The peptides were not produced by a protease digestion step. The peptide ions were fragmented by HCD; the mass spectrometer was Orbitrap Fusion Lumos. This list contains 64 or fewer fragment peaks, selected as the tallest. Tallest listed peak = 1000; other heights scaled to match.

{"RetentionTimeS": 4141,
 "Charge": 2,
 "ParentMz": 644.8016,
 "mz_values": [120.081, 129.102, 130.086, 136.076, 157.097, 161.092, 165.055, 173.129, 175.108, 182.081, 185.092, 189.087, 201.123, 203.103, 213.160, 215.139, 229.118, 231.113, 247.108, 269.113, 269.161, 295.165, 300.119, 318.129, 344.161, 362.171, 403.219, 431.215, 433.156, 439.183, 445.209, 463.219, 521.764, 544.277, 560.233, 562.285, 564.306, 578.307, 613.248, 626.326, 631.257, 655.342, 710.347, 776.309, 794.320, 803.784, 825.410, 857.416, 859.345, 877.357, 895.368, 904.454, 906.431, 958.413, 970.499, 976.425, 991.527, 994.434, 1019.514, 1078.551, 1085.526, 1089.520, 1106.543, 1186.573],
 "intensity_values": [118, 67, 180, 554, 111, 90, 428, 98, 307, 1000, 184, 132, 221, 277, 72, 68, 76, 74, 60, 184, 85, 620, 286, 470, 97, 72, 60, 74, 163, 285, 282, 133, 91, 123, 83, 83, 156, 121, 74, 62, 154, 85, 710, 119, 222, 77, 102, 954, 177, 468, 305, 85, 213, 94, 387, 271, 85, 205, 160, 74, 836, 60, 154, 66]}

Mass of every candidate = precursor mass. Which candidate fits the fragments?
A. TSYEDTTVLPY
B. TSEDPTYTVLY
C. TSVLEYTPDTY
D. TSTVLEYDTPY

Answer: B
b and y ions with a match: 2 for A, 9 for B, 2 for C and 2 for D.

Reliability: 99%
Labelled peaks:
136.08: imm(Y)
161.09: a2
182.08: y1
189.09: b2
295.17: y2
300.12: b3-H2O
318.13: b3
344.16: int. PTY-H2O
362.17: int. PTY
433.16: b4
463.22: int. PTYT
562.29: int. PTYTV
613.25: b6-H2O
631.26: b6
776.31: b7-H2O
794.32: b7
877.36: b8-H2O
895.37: b8
976.43: b9-H2O
994.43: b9
1089.52: b10-H2O
Apparently also in the isolation window: TTDLFGRDLSY (2+, m/z 644.32): b2 203.10, y2 269.11, b4 431.22, y6 710.35, y7 857.42, b8 906.43, y8 970.50, b9 1019.51, y9 1085.53, b10 1106.54, y10 1186.57